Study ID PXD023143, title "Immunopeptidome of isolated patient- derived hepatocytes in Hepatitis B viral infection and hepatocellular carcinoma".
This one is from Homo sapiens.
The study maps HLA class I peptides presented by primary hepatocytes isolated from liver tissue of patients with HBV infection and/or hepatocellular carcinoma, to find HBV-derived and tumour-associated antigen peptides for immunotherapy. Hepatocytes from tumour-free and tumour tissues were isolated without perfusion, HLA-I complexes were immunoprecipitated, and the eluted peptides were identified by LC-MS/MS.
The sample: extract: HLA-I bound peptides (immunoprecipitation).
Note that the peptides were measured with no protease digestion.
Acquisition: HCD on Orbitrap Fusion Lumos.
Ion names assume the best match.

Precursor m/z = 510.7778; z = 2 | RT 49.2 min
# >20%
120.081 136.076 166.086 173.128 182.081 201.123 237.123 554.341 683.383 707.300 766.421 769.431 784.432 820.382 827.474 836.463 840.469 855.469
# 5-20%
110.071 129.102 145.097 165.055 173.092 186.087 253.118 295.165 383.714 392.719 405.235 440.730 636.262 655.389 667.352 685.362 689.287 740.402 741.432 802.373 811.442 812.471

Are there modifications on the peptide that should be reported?
No modifications to list.

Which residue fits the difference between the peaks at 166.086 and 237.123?
The match is alanine (A): gap 71.037, residue mass 71.037.

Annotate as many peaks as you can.
166.086 (y1 +F), 237.123 (y2 +A), 554.341 (b5), 683.383 (b6 +E), 784.432 (b7 +T), 392.719 (b7++), 855.469 (b8 +A), 766.421 (b7-H2O), 383.714 (b7-H2O++), 655.389 (a6), 827.474 (a8), 145.097 (internal TA-CO), 173.092 (internal TA), 120.081 (imm. F)

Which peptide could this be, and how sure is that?
  VQRAVETAF (0.99)

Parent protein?
EMILIN-1 (EMILIN1, Q9Y6C2), residues 210 to 218.

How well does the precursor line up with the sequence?
With a calculated m/z of 510.7773, the error comes to +1.0 ppm.